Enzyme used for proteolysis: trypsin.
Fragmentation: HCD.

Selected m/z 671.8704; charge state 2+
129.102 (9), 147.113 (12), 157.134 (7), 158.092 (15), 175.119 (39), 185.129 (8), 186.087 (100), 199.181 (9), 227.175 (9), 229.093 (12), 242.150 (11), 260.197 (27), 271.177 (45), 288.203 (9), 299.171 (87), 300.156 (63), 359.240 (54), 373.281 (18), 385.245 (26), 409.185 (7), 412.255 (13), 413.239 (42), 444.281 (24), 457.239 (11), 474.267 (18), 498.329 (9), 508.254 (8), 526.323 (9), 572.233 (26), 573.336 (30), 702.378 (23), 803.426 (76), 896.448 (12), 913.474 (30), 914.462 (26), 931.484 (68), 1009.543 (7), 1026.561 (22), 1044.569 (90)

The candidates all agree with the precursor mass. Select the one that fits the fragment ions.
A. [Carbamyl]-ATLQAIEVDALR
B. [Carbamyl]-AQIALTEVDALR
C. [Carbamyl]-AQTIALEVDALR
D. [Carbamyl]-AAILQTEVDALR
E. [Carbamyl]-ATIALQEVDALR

(D)
Match counts for b and y ions: 7 for A, 7 for B, 7 for C, 12 for D and 6 for E.

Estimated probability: 99%
Ion assignments: internal-AI-CO (157.134); a(2) (158.092); y(1) (175.119); internal-AI (185.129); b(2) (186.087); internal-IL-CO (199.181); internal-IL (227.175); internal-LQ (242.150); a(3) (271.177); y(2) (288.203); b(3) (299.171); internal-DAL (300.156); y(3) (359.240); b(4) (412.255); y(4)-NH3 (457.239); y(4) (474.267); y(5) (573.336); y(6) (702.378); y(7) (803.426); y(8)-H2O (913.474); y(8)-NH3 (914.462); y(8) (931.484); y(9)-H2O (1026.561); y(9) (1044.569)